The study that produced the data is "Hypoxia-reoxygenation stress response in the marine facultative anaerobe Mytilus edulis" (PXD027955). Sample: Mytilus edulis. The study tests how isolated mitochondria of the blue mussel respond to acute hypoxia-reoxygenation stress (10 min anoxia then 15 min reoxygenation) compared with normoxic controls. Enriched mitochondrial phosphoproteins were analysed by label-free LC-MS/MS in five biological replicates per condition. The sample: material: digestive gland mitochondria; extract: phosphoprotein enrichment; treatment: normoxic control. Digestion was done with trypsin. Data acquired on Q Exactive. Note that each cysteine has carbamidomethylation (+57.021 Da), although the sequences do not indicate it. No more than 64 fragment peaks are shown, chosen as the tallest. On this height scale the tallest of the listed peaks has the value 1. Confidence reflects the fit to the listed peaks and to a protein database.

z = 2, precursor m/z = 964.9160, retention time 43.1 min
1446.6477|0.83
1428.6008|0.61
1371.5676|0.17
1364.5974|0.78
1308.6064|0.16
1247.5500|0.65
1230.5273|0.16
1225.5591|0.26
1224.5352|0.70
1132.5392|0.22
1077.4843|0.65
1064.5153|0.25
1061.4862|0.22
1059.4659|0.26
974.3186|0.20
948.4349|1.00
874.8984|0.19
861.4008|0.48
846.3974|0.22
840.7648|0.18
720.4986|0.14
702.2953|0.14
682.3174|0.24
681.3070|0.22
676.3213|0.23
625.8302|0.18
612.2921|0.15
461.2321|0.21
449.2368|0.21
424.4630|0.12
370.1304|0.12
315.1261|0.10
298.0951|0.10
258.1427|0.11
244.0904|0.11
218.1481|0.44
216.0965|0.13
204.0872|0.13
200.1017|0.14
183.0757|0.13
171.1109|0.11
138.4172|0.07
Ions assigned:
- b2, 171.1109
- int SQ, 216.0965
- y2, 218.1481
- int NE, 244.0904
- a3, 258.1427
- int NEA, 315.1261
- y4, 461.2321
- y6, 676.3213
- y8, 861.4008
- y9, 948.4349
- y10-H2O, 1059.4659
- y10, 1077.4843
- y11, 1224.5352
- y13-CH4SO, 1364.5974
- y12, 1371.5676
- y13, 1428.6008
Candidate: LGDSQGM[Oxidation]FESGQNTNEAK - 99%
Chemical formula: C77H121N23O33S
Mass error: -2.2 ppm
Matched intensity: 52%
Backbone bonds with an ion: 10 of 17
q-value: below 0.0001
Measured neutral mass: 1927.817 Da
Order not fixed by the main ion series: L1-G2, D3-Q5, G11-Q12, N13-T14, N15-E16, A17-K18